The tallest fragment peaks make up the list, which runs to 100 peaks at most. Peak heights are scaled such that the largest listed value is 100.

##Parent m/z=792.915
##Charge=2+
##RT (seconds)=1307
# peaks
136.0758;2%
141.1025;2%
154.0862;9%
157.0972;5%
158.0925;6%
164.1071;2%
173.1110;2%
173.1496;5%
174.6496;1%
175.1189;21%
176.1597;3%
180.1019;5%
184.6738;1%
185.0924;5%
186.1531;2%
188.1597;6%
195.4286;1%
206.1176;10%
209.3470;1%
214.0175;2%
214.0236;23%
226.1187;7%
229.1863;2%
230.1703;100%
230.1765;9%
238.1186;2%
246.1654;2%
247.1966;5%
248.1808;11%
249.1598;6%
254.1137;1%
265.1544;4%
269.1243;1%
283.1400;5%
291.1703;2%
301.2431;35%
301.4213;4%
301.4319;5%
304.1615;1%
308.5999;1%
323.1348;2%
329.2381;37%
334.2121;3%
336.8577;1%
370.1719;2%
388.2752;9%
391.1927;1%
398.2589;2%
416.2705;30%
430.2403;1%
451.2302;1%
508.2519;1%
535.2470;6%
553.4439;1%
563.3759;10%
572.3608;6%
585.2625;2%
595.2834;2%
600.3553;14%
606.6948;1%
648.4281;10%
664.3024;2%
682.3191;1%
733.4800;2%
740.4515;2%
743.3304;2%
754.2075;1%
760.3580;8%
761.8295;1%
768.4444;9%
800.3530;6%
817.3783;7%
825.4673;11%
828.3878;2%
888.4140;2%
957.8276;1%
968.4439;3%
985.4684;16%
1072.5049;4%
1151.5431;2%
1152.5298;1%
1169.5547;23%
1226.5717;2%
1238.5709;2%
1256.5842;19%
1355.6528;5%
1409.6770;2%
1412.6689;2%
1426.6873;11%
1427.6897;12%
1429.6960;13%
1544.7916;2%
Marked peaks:
y1 +R	175.12
y2 +E	304.16
y3 +S	391.19
y5 +GS	535.25
y7 +PQ	760.36
y8 +G	817.38
y9 +A	888.41
y10 +P	985.47
y11 +S	1072.50
y12 +P	1169.55
y13 +S	1256.58
b1 +(tmt)-V	329.24
b2 +S	416.27
b4 +PS	600.36
b6 +PA	768.44
b7 +G	825.47
y1-17	158.09
y7-17	743.33
y8-17	800.35
y10-17	968.44
y12-18	1151.54
y12-17	1152.53
y13-18	1238.57
b2-18	398.26
a1	301.24
a2	388.28
a4	572.36
a6	740.45
SP-28 internal	157.10
SP internal	185.09
PQ internal	226.12
GPQ internal	283.14
PQGS internal	370.17
PAGPQ internal	451.23
PAGPQG internal	508.25
cleaved tag	230.17
Rank 1: (tmt)-VSPSPAGPQGSSER
Confidence: 99%
Mods: a TMT 6/10/11-plex tag on the N-terminus | Monoisotopic mass: 1583.8106 Da | Share of listed intensity explained: 65% | Cleavages seen: 11 of 13 | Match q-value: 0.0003 | Taxon: Mus musculus | Neutral mass: 1583.815 Da

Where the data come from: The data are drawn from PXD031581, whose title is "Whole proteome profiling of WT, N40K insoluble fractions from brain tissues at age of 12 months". This sample is of Mus musculus origin. Hippocampus extracted with RIPA; insoluble pellet in 8 M urea/2% SDS, in-gel digestion, TMT labeling, basic pH RP-HPLC into 80 fractions, 2.5 h C18 nanoLC gradient, Q Exactive HF data-dependent MS/MS. The proteins had been digested by trypsin. The measurements used Q Exactive HF as the mass spectrometer and HCD for fragmentation.